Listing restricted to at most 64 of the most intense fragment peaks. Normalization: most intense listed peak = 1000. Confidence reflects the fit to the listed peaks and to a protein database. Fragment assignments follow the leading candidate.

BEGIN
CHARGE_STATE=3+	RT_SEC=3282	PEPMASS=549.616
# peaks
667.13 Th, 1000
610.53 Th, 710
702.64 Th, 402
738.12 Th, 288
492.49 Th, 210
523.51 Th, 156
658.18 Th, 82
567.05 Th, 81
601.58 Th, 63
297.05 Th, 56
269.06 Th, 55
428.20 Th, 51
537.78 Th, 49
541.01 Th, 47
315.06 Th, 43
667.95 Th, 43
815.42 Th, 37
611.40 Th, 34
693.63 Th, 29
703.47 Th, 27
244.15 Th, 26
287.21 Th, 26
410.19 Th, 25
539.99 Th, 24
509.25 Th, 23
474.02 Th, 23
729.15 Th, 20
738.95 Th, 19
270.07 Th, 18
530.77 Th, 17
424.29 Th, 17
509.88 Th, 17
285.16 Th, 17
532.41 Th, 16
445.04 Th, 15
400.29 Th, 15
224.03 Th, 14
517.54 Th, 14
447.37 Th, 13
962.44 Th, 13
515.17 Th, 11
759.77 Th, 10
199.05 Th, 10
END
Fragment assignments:
y8++ 474.02
y9++ +A 509.25
y10++ +D 567.05
y11++ +S 610.53
y12++ +L 667.13
y13++ +A 702.64
y14++ +A 738.12
y14+++ 492.49
b3 +GDA 244.15
b4 +A 315.06
b5 +L 428.20
b4-H2O 297.05
b5-H2O 410.19
a4 287.21
y12-H2O++ or y12-NH3++ 658.18
Rank 1: GDAALSDAVRDETKAK
Confidence: 0.99
PTMs: none; Formula: C67H115N21O27; Bond coverage: 7 of 15; Protein: ABA-responsive protein ABR17 (Q06931); Location: 124-139

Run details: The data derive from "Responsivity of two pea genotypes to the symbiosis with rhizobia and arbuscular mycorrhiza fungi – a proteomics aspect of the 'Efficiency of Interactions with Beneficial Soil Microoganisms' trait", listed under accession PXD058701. The sample was obtained from Lathyrus oleraceus. Protein cleavage by trypsin. Run on LTQ Orbitrap, fragmented with CID. Low-resolution MS/MS; allow 0.5 m/z on fragment masses.